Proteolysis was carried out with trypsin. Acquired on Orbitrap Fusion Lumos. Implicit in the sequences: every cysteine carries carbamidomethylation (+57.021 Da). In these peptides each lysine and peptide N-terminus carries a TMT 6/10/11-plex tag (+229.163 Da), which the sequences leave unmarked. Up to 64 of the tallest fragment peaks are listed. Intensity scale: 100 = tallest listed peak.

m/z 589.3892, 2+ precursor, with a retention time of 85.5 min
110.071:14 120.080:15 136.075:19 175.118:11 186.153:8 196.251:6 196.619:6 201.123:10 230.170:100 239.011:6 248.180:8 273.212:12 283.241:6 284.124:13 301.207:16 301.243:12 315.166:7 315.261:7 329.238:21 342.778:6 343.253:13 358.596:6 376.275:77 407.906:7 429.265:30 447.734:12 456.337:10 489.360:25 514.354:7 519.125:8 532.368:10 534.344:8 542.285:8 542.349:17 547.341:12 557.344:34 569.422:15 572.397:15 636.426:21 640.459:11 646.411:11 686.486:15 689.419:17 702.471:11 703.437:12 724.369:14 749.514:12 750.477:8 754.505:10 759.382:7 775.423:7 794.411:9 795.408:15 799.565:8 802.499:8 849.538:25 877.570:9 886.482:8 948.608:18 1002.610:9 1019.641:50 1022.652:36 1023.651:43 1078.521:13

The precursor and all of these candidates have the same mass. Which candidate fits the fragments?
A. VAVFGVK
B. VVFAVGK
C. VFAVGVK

VFAVGVK, option C.

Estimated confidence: high, 95%
Explained peaks: 120.080 immonium F, 230.170 intact tag, 301.243 a1, 329.238 b1, 376.275 y1, 514.354 y3-18, 532.368 y3, 547.341 b3, 646.411 b4, 702.471 y5, 703.437 b5, 802.499 b6, 849.538 y6